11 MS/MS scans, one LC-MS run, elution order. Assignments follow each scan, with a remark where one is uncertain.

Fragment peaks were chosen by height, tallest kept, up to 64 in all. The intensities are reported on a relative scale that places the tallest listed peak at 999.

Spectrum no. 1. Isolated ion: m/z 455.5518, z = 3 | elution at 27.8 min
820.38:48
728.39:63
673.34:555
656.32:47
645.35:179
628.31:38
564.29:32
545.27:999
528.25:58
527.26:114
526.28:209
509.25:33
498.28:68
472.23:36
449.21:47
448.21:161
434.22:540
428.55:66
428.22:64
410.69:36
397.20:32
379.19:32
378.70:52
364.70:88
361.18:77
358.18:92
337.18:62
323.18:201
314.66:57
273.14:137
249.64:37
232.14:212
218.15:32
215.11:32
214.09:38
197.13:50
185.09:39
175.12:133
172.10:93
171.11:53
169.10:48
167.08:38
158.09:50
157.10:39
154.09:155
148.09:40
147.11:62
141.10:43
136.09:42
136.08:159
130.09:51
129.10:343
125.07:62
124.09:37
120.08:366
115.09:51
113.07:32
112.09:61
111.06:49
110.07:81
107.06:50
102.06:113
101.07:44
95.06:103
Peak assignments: 545.27 -> y5, 673.34 -> b6, 434.22 -> precursor-CH4SO³⁺, 120.08 -> imm(F), 232.14 -> y2, 526.28 -> b5, 645.35 -> a6, 448.21 -> y4, 273.14 -> y5²⁺, 175.12 -> y1, 527.26 -> y5-H2O, 102.06 -> imm(E), 358.18 -> b3, 361.18 -> y3, 337.18 -> b6²⁺, 112.09 -> imm(R-NH3), 528.25 -> y5-NH3, 158.09 -> y1-NH3, 169.10 -> internal PA, 820.38 -> b7, 656.32 -> b6-NH3, 141.10 -> internal PA-CO, 185.09 -> internal PS, 157.10 -> internal PS-CO, 628.31 -> y6-CH4SO, 167.08 -> internal PS-H2O, 410.69 -> b7²⁺, 509.25 -> b5-NH3, 215.11 -> y2-NH3
Proposed sequence: SNRPAFM(ox)PSEGR
Probability correct: 0.99

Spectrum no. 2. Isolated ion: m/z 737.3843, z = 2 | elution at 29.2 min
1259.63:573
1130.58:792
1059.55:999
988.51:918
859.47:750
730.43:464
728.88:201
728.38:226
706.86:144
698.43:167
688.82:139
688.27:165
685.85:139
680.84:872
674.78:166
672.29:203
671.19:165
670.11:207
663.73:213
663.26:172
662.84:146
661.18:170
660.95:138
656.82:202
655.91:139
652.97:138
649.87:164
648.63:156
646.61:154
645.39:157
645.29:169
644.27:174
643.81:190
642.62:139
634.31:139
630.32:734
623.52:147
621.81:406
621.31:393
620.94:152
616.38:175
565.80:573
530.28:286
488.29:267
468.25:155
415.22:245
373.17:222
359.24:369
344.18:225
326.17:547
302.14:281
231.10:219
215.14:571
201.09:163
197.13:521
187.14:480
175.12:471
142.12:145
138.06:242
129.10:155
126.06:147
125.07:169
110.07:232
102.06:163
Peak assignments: 1059.55 -> y9, 988.51 -> y8, 680.84 -> y12²⁺, 1130.58 -> y10, 859.47 -> y7, 630.32 -> y11²⁺, 1259.63 -> y11, 565.80 -> y10²⁺, 215.14 -> b2, 326.17 -> b3-H2O, 197.13 -> b2-H2O, 187.14 -> a2, 175.12 -> y1, 730.43 -> y6, 621.81 -> y11-H2O²⁺ M+1, 621.31 -> y11-H2O²⁺, 359.24 -> y3, 530.28 -> y9²⁺, 302.14 -> internal TEA, 488.29 -> y4, 415.22 -> b4, 728.38 -> precursor-H2O²⁺, 344.18 -> b3, 373.17 -> internal TEAA, 231.10 -> internal TE, 728.88 -> precursor-NH3²⁺, 616.38 -> y5, 201.09 -> internal EA, 102.06 -> imm(E), 468.25 -> b5-H2O
Proposed sequence: LTEAAEQ(deam)NKEAIR
Probability correct: 0.95

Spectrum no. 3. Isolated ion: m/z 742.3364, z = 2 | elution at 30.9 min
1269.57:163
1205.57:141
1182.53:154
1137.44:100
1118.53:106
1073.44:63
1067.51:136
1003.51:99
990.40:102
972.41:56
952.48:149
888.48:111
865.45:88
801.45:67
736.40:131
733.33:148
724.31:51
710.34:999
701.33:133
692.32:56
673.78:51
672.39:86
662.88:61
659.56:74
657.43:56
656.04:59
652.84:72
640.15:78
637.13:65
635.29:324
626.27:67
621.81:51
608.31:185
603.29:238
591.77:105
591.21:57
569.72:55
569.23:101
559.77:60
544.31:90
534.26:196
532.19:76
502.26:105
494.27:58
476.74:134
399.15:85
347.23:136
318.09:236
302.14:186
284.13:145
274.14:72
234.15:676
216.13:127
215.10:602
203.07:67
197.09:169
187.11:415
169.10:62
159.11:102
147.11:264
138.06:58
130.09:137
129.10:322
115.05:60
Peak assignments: 710.34 -> precursor-CH4SO²⁺, 234.15 -> y2, 215.10 -> b2, 187.11 -> a2, 635.29 -> y11²⁺, 129.10 -> y1-H2O, 147.11 -> y1, 603.29 -> y11-CH4SO²⁺, 318.09 -> internal SDD, 534.26 -> y9²⁺, 302.14 -> b3, 608.31 -> y5, 197.09 -> b2-H2O, 1269.57 -> y11, 1182.53 -> y10, 952.48 -> y8, 733.33 -> precursor-H2O²⁺, 284.13 -> b3-H2O, 1205.57 -> y11-CH4SO, 130.09 -> y1-NH3, 347.23 -> y3, 1067.51 -> y9, 476.74 -> y8²⁺, 736.40 -> y6, 216.13 -> y2-H2O, 888.48 -> y8-CH4SO, 1118.53 -> y10-CH4SO, 591.77 -> y10²⁺, 502.26 -> y9-CH4SO²⁺, 990.40 -> b9, 569.23 -> b10²⁺, 1137.44 -> b10, 1003.51 -> y9-CH4SO, 544.31 -> y5-CH4SO, 865.45 -> y7, 399.15 -> b4-H2O, 532.19 -> b5, 274.14 -> a3, 801.45 -> y7-CH4SO, 203.07 -> internal SD, 1073.44 -> b10-CH4SO, 559.77 -> y10-CH4SO²⁺, 494.27 -> y4
Proposed sequence: (fo)-SVSDDSEKNM(ox)ISK
Probability correct: 0.60
Other possibilities: S(fo)VSDDSEKNM(ox)ISK [0.25]; none of these [0.15]
Too few site-determining ions to place the modification firmly.

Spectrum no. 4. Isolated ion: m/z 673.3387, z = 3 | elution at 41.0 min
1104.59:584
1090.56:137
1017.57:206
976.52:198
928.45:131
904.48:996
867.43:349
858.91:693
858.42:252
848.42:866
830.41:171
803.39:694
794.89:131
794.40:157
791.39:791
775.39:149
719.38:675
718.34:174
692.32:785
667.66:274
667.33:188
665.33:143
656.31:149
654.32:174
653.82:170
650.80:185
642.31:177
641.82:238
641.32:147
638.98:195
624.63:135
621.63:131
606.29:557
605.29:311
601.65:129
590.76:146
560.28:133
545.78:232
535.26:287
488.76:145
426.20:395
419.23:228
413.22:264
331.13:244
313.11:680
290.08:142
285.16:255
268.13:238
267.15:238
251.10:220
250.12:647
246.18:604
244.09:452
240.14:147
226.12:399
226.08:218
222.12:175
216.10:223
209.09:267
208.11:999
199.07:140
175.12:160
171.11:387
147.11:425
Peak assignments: 848.42 -> y7, 803.39 -> y14²⁺, 858.91 -> y15-NH3²⁺, 313.11 -> internal TDN-H2O, 719.38 -> y6, 246.18 -> y2, 606.29 -> y5, 147.11 -> y1, 171.11 -> internal GL, 867.43 -> y15²⁺, 535.26 -> y4, 667.66 -> precursor-NH3³⁺, 413.22 -> b3, 285.16 -> b2, 858.42 -> y15-H2O²⁺, 331.13 -> internal TDN, 267.15 -> b2-H2O, 268.13 -> y4²⁺, 545.78 -> y9²⁺, 976.52 -> y8, 667.33 -> precursor-H2O³⁺, 654.32 -> y11²⁺ M+1, 718.34 -> y12²⁺, 830.41 -> y7-H2O, 653.82 -> y11²⁺, 794.40 -> y14-H2O²⁺, 488.76 -> y8²⁺, 290.08 -> internal C(cam)E, 1090.56 -> y9, 794.89 -> y14-NH3²⁺, 928.45 -> b8
Proposed sequence: (ac)-NKQGLETDNKELAC(cam)EVK
Probability correct: 0.90

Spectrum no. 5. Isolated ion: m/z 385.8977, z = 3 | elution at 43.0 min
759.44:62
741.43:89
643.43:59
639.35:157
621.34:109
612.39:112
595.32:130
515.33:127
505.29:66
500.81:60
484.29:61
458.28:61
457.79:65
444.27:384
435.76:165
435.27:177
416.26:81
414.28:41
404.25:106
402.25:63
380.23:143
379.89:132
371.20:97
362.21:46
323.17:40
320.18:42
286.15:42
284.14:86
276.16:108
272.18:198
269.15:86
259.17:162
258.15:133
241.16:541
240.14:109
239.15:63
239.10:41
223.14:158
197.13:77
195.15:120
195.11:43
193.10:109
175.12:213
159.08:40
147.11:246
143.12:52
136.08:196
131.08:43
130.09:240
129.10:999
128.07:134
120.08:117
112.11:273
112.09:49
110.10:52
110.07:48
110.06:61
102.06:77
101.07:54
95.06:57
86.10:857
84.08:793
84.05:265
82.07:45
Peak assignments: 129.10 -> y1-H2O, 86.10 -> imm(L/I), 84.08 -> imm(K-NH3), 241.16 -> a2, 444.27 -> y7²⁺, 84.05 -> imm(E-H2O), 147.11 -> y1, 130.09 -> y1-NH3, 435.27 -> y7-H2O²⁺, 435.76 -> y7-NH3²⁺, 259.17 -> y4²⁺, 639.35 -> b5, 380.23 -> precursor-NH3³⁺, 128.07 -> a1, 258.15 -> y2-H2O, 379.89 -> precursor-H2O³⁺, 621.34 -> b5-H2O, 276.16 -> y2, 404.25 -> y3, 371.20 -> internal VRD, 269.15 -> b2, 102.06 -> imm(E), 505.29 -> b8²⁺, 484.29 -> internal IVRD, 500.81 -> y8²⁺, 112.09 -> imm(R-NH3), 320.18 -> b5²⁺
Proposed sequence: (+26)-EIVRDIKEK
Probability correct: 0.90

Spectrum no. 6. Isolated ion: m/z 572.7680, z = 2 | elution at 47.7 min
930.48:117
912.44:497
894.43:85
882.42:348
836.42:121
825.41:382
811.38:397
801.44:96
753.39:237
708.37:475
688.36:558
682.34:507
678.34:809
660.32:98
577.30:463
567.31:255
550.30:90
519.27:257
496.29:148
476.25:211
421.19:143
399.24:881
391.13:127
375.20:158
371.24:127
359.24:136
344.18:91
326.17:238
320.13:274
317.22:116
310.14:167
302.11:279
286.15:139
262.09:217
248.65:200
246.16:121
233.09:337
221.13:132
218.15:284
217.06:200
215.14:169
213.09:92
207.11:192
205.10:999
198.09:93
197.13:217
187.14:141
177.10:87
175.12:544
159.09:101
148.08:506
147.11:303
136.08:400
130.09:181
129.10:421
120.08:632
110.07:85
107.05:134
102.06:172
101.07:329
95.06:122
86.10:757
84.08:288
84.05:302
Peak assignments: 129.10 -> y1-H2O, 136.08 -> imm(Y), 147.11 -> y1, 84.05 -> imm(E-H2O), 84.08 -> imm(K-NH3), 218.15 -> y2, 567.31 -> y5, 753.39 -> y6, 262.09 -> b2, 130.09 -> y1-NH3, 102.06 -> imm(E), 391.13 -> b3, 317.22 -> y3, 159.09 -> imm(W), 198.09 -> b2-CH4SO
Proposed sequence: M(ox)NEWSYVAK as its M+1 isotope
Probability correct: 0.80
Other possibilities: none of these [0.20]

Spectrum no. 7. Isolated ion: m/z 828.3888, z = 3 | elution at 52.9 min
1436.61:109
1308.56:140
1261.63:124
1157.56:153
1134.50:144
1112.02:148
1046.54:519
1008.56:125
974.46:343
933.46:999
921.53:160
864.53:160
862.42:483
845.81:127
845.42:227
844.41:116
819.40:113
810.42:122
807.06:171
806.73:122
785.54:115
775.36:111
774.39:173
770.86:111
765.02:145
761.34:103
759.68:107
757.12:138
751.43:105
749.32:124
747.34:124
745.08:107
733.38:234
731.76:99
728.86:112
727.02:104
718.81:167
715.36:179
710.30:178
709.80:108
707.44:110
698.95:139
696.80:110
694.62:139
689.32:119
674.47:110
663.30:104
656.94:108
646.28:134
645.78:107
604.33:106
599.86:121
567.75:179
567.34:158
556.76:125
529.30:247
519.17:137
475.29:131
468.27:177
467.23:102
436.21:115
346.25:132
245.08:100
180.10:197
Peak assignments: 933.46 -> y8, 1046.54 -> y9, 862.42 -> y7, 974.46 -> b8, 733.38 -> y6, 845.42 -> b7, 715.36 -> y6-H2O, 567.75 -> b9²⁺, 710.30 -> b12-NH3²⁺, 774.39 -> b6, 718.81 -> b12²⁺, 1157.56 -> y10-NH3, 1134.50 -> b9, 1308.56 -> b11, 646.28 -> b11-NH3²⁺, 346.25 -> y3, 475.29 -> y4, 1261.63 -> y11, 844.41 -> y7-H2O, 775.36 -> b13²⁺, 1436.61 -> b12, 709.80 -> b12-H2O²⁺, 645.78 -> b11-H2O²⁺, 604.33 -> y5, 467.23 -> y8²⁺, 245.08 -> internal ED
Proposed sequence: LM(ox)EDRIAEC(cam)SSQLAEEEEKAK as its M+1 isotope
Probability correct: 0.99

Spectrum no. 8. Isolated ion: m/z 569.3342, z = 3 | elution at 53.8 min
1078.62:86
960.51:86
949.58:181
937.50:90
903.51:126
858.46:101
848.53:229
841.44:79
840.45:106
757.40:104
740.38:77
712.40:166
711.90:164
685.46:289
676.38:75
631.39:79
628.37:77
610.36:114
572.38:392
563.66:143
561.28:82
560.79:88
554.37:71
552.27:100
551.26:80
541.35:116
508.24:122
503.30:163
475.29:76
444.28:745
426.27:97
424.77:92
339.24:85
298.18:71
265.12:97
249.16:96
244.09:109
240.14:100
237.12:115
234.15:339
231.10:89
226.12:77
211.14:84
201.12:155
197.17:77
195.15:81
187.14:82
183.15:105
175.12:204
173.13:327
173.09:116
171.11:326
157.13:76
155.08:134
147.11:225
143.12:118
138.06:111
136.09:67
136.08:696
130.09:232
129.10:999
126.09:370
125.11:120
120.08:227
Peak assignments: 129.10 -> y1-H2O, 444.28 -> y4, 136.08 -> imm(Y), 572.38 -> y5, 234.15 -> y2, 173.13 -> internal IS-CO, 171.11 -> b1, 685.46 -> y6, 130.09 -> y1-NH3, 848.53 -> y7, 147.11 -> y1, 949.58 -> y8, 712.40 -> y13²⁺ M+1, 711.90 -> y13²⁺, 201.12 -> internal IS, 563.66 -> precursor-NH3³⁺, 155.08 -> internal AT-H2O, 143.12 -> a1, 173.09 -> internal AT, 237.12 -> internal TY-CO, 610.36 -> b6-H2O, 840.45 -> b8-H2O, 183.15 -> internal PI-CO, 858.46 -> b8, 426.27 -> y4-H2O, 265.12 -> internal TY, 424.77 -> y7²⁺, 231.10 -> internal TE, 1078.62 -> y9, 339.24 -> internal IKP, 211.14 -> internal PI, 841.44 -> b8-NH3, 740.38 -> b7-NH3, 628.37 -> b6, 475.29 -> y8²⁺, 676.38 -> y12²⁺, 554.37 -> y5-H2O, 298.18 -> internal PIS
Proposed sequence: (ac)-KLATATETYIKPISK
Probability correct: 0.90

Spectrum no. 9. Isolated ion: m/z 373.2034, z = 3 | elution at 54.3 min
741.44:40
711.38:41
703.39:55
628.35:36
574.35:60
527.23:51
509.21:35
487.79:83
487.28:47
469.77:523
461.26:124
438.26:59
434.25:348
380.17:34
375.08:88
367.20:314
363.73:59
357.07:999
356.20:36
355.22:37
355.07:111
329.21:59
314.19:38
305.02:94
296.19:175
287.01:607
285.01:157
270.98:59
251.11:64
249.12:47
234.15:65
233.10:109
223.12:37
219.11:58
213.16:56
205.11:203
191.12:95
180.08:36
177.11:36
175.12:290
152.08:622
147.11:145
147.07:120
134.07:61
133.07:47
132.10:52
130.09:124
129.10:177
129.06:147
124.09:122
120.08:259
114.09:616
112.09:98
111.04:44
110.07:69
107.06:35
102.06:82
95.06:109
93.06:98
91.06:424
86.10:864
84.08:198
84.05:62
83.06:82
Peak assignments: 86.10 -> imm(L/I), 152.08 -> a1, 469.77 -> y7²⁺, 434.25 -> y6²⁺, 367.20 -> precursor-H2O³⁺, 175.12 -> y1, 120.08 -> imm(F), 296.19 -> y4²⁺, 461.26 -> y3-NH3, 233.10 -> b2-H2O, 112.09 -> imm(R-NH3), 191.12 -> internal AF-CO, 102.06 -> imm(E), 110.07 -> imm(H), 251.11 -> b2, 84.05 -> imm(E-H2O), 574.35 -> y4-NH3, 219.11 -> internal AF, 703.39 -> y5-NH3, 527.23 -> b4, 314.19 -> y2-NH3, 223.12 -> a2, 180.08 -> b1, 509.21 -> b4-H2O, 380.17 -> b3-H2O
Proposed sequence: (ac)-HAFEIFRR
Probability correct: 0.90

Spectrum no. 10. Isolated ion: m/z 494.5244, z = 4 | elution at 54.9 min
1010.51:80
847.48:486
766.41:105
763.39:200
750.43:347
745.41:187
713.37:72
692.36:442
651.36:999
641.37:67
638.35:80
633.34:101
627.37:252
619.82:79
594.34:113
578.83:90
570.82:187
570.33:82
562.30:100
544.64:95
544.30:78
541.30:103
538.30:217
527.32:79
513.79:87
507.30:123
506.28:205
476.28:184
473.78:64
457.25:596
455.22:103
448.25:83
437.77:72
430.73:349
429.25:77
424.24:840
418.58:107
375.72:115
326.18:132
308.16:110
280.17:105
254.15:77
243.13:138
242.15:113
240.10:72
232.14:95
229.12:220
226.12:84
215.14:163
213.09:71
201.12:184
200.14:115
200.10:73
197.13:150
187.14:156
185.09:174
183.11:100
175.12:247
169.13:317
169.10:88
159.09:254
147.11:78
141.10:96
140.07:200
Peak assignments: 651.36 -> y6, 424.24 -> y8²⁺, 847.48 -> y8, 750.43 -> y7, 175.12 -> y1, 538.30 -> y10²⁺, 326.18 -> y6²⁺, 507.30 -> y4, 375.72 -> y7²⁺, 594.34 -> y5, 455.22 -> b4-H2O, 232.14 -> y2, 544.64 -> y15³⁺ M+1, 578.83 -> y11-H2O²⁺, 1010.51 -> b9-H2O, 544.30 -> y15³⁺, 254.15 -> y4²⁺, 213.09 -> b2-H2O, 473.78 -> y9²⁺
Proposed sequence: ETLEQAKVEVPVGSFKGR as its M+1 isotope
Probability correct: 0.99

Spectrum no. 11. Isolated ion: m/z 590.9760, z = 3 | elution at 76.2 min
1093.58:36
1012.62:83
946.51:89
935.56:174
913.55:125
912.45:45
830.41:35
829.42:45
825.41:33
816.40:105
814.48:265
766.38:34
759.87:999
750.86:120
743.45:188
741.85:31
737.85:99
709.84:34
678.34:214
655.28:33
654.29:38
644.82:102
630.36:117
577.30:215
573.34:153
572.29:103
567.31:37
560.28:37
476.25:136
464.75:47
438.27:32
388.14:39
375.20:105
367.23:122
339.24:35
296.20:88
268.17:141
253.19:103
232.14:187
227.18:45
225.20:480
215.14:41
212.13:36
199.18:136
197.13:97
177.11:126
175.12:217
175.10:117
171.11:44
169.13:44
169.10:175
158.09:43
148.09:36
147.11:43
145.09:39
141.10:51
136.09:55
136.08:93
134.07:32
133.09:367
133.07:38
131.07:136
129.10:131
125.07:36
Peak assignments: 759.87 -> y13²⁺, 225.20 -> a2, 175.12 -> y1, 577.30 -> y5, 678.34 -> y6, 476.25 -> y4, 750.86 -> y13-H2O²⁺, 816.40 -> y14²⁺, 375.20 -> y3, 253.19 -> b2, 644.82 -> y11²⁺, 197.13 -> internal LT-H2O, 136.08 -> imm(Y), 946.51 -> b8, 464.75 -> b8-H2O²⁺, 912.45 -> y8, 158.09 -> y1-NH3, 215.14 -> internal LT, 1093.58 -> b9, 825.41 -> y7
Proposed sequence: (+26)-ILTERGYSFTTTAER
Probability correct: 0.85
Other possibilities: none of these [0.15]

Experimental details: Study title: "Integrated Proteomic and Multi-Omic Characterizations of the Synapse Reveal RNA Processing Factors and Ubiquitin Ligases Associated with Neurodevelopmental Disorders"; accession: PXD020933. Species in the dataset: Homo sapiens and Mus musculus. The protease here was trypsin. Setup: Q Exactive, HCD.